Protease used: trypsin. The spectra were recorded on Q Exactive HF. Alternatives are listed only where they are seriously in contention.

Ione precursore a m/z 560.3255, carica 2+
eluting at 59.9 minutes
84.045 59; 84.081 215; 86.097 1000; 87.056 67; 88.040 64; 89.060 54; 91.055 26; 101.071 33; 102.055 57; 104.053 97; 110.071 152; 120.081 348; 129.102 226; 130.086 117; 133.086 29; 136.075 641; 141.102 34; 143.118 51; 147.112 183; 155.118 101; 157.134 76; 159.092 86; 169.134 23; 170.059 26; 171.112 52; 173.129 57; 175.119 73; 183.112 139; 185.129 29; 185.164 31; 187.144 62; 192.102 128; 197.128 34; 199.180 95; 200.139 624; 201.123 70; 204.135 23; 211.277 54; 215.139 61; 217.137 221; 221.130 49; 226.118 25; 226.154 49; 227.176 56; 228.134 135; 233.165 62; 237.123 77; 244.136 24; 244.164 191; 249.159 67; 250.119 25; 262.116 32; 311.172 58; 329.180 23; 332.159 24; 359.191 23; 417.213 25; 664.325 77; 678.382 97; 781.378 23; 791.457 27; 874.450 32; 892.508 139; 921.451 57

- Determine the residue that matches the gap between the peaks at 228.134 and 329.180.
  The gap is 101.046, which matches threonine (T), residue mass 101.048.

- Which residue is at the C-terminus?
  K, lysine.

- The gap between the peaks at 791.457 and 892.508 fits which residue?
  The two peaks differ by 101.051; this matches threonine (T), residue mass 101.048.

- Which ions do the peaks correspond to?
  84.081 imm(K-NH3)
86.097 imm(L/I)
87.056 a1
129.102 y1-H2O
130.086 y1-NH3
136.075 imm(Y)
143.118 int LG-CO
147.112 y1
171.112 int LG
187.144 int IT-CO
197.128 int IT-H2O
200.139 a2
215.139 int IT
226.154 y2-H2O
228.134 b2
244.164 y2
311.172 b3-H2O
329.180 b3
678.382 y6
791.457 y7
892.508 y8

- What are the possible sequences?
  NITLGYTLPK - 0.95